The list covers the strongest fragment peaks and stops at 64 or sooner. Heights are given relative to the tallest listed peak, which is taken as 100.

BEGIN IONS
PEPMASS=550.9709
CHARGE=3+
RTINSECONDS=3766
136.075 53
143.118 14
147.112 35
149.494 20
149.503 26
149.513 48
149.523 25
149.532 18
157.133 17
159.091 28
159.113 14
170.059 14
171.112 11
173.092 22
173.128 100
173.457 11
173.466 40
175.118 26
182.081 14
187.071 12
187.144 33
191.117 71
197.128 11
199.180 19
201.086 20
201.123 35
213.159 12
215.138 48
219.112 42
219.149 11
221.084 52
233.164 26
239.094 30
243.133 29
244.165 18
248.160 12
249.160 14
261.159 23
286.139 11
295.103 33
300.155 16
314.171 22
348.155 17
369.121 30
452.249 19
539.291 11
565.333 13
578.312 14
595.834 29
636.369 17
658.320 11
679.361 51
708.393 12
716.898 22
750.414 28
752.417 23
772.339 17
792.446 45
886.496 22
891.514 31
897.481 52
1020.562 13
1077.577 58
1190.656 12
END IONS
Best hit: FAELLGEVLTDSTKK
Estimated confidence: 0.98
Not ruled out: -
PTMs: none
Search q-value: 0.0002
Precursor neutral mass: 1649.891 Da
Peak annotations:
147.11: y1+ +K
578.31: y5+
679.36: y6+ +T
792.45: y7+ +L
891.51: y8+ +V
1020.56: y9+ +E
1077.58: y10+ +G
539.29: y10++
1190.66: y11+ +L
595.83: y11++
716.90: y13++ +EL
752.42: y14++ +A
219.11: b2+ +FA
348.16: b3+ +E
191.12: a2+
286.14: internal GEV
300.16: internal LGE
314.17: internal AEL

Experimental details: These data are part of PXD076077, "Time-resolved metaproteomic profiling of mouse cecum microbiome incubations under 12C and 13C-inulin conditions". Protein digestion was performed with trypsin. The measurements used Orbitrap Fusion as the mass spectrometer and HCD for fragmentation.